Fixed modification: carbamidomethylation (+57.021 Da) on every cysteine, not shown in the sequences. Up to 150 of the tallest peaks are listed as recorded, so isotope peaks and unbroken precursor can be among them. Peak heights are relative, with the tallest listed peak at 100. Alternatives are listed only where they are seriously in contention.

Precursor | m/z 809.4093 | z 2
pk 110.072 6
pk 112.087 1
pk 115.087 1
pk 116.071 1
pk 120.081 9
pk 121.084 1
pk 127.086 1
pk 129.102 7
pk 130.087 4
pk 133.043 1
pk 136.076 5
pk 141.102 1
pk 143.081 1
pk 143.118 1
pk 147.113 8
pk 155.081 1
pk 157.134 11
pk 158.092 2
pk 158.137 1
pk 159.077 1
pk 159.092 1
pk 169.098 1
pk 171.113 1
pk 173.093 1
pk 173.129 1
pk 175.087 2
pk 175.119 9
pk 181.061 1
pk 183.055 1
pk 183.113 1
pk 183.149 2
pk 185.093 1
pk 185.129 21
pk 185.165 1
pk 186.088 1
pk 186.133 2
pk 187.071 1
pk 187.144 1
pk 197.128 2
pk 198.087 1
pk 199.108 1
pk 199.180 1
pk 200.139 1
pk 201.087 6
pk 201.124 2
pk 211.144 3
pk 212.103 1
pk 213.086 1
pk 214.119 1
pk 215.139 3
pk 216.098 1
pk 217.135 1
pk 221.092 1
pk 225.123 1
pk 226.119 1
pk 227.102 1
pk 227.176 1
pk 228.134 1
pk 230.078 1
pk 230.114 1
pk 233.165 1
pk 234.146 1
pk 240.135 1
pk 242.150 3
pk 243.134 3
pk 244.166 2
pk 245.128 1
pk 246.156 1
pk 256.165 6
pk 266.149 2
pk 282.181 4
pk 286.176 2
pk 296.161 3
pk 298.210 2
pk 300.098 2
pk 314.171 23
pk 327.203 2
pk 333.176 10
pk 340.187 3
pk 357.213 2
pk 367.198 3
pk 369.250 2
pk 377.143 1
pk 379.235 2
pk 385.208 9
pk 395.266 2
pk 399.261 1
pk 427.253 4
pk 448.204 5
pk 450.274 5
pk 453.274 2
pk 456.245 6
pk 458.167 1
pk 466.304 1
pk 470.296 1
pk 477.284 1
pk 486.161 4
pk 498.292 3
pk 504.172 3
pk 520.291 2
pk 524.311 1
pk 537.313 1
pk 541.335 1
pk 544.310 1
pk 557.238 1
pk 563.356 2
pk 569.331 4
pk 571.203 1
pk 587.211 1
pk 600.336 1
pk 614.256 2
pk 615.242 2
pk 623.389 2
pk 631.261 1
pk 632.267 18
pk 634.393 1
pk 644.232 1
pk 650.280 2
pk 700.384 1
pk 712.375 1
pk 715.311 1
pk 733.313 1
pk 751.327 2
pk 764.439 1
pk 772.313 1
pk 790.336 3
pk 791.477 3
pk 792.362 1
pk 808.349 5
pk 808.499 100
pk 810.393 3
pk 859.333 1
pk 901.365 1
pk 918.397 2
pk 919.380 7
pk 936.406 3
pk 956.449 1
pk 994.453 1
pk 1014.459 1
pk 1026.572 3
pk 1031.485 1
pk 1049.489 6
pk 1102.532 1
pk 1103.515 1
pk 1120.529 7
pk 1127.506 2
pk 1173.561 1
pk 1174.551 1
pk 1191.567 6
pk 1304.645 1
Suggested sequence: IAELAALQGTW[+15.9949]DGEK
Posterior probability: 90%
Modifications: oxidation on W11 | Elemental formula: C71H112N18O25 | Calculated mass: 1616.8046 Da | Precursor error: -0.3 ppm | Bond coverage: 11 of 14 | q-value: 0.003 | Observed mass: 1616.804 Da
Fragment annotation: 115.09 AA-CO internal | 129.10 y1-H2O | 130.09 y1-NH3 | 143.08 AA internal | 147.11 y1 | 157.13 a2 | 158.09 QG-CO internal | 158.14 a2 isotope | 159.08 GT internal | 159.09 W immonium | 173.09 AE-CO internal | 185.13 b2 | 186.09 QG internal | 186.13 b2 isotope | 187.07 GE internal | 201.09 AE internal | 215.14 EL-CO internal | 225.12 EL-H2O internal | 242.15 LQ internal | 243.13 EL internal | 256.17 LAA internal | 286.18 a3 | 296.16 b3-H2O | 314.17 b3 | 333.18 y3 | 369.25 LAAL internal | 385.21 AELA internal | 399.26 a4 | 427.25 b4 | 448.20 y4 | 470.30 a5 | 498.29 b5 | 504.17 W[+15.9949]DGE internal | 541.34 a6 | 569.33 b6 | 632.27 y5-H2O | 650.28 y5 | 733.31 y6-H2O | 751.33 y6 | 790.34 y7-H2O | 918.40 y8-H2O | 919.38 y8-NH3 | 936.41 y8 | 1031.49 y9-H2O | 1049.49 y9 | 1120.53 y10 | 1173.56 y11-H2O | 1191.57 y11 | 1304.65 y12

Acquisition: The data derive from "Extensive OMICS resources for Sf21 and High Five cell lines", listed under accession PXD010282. The study's record names Spodoptera frugiperda and Trichoplusia ni. Recorded for this sample: strain: Sf21; material: cells; extract: tryptic peptides, high pH reversed-phase prefractionated; method: MaxQuant Andromeda peak list, HCD FTMS. The proteins were cleaved with trypsin. Multiply charged fragments may be listed at their singly charged m/z, since the data were charge-deconvoluted.